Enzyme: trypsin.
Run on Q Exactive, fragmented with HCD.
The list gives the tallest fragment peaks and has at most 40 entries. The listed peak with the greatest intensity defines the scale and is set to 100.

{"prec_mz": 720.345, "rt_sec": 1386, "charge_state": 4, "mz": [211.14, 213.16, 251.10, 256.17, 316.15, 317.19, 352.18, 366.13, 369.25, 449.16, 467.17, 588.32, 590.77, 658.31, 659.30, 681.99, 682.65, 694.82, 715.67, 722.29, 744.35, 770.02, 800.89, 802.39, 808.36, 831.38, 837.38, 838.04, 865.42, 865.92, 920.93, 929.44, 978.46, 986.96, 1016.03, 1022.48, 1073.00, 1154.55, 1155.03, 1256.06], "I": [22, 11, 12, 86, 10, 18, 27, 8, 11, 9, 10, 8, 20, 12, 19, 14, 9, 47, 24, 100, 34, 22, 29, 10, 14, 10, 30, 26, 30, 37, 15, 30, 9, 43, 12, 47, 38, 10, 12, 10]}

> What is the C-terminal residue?
Arginine, R.

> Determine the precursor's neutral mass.
2877.351 Da. Working: subtract the proton mass 1.00728 from the m/z, then multiply by 4.

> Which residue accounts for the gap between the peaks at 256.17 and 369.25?
The match is leucine or isoleucine (L/I): gap 113.08, residue mass 113.08.

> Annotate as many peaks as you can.
y(3) = 317.19, y(5) = 588.32, y(6) 2+ = 352.18, y(11) 2+ = 590.77, y(12) 2+ = 659.30, y(13) 2+ = 694.82, y(14) 2+ = 744.35, y(15) 2+ = 800.89, y(16) 2+ = 865.42, y(17) 2+ = 929.44, y(18) 2+ = 986.96, y(18) 3+ = 658.31, y(19) 2+ = 1022.48, y(19) 3+ = 681.99, y(20) 2+ = 1073.00, y(20) 3+ = 715.67, y(21) 3+ = 770.02, y(22) 3+ = 808.36, y(23) 3+ = 837.38, b(3) = 256.17, b(4) = 369.25, y(17)-NH3 2+ = 920.93, int. VI = 213.16, int. ISD = 316.15, int. SDY = 366.13, int. SDYT = 467.17, y(16) 2+ iso1 = 865.92

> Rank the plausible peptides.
{"GVVISDYTADQELVAHGYAADDRDAAR": "secure, 99%"}

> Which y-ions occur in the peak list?
y3, y5, y6, y11, y12, y13, y14, y15, y16, y17, y18, y19, y20, y21, y22 and y23.

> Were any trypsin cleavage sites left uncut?
Missed cleavages: 1; C-terminal to R23.

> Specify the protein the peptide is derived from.
beta-glucosidase (CCNA_01162, A0A0H3C5R6), residues 299 to 325.